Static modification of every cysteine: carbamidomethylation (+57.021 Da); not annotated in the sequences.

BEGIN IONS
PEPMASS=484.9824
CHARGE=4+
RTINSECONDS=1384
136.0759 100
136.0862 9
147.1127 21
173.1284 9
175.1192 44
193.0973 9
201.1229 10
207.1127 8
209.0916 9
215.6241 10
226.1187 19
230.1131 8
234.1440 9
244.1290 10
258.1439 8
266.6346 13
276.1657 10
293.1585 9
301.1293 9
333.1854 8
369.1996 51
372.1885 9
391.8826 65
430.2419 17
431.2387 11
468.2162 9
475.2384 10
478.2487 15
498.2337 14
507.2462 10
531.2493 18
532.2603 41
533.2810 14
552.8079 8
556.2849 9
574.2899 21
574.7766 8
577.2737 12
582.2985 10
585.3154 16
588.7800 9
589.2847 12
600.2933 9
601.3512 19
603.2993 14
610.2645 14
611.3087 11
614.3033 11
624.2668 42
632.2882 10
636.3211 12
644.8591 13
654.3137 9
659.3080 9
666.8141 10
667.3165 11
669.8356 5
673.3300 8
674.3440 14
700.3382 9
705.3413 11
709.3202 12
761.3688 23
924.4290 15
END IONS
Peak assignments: 136.08 (Y immonium), 175.12 (y1), 226.12 (b2-H2O), 230.11 (internal-SAA), 244.13 (b2), 266.63 (y4++), 301.13 (internal-HY), 369.20 (y3), 372.19 (b3), 498.23 (b9-H2O++), 507.25 (b9++), 531.25 (y9++), 532.26 (y4), 588.78 (b10++), 589.28 (b10++ isotope), 603.30 (y5), 632.29 (b11++), 673.33 (y12++), 674.34 (y6), 761.37 (y7), 924.43 (y8)
Top candidate: DKQGYNAVHYSAAYGHR
Probability: 0.99
Modified residues: none
Molecular formula: C85H121N27O26
Calculated monoisotopic mass: 1935.8976 Da
Residues whose order the peaks leave open: D1-K2, G4-Y5, N6-V8, G15-H16

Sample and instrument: Species in the dataset: Homo sapiens and Mus musculus. Protease used: trypsin. Which instrument and fragmentation? Q Exactive and HCD.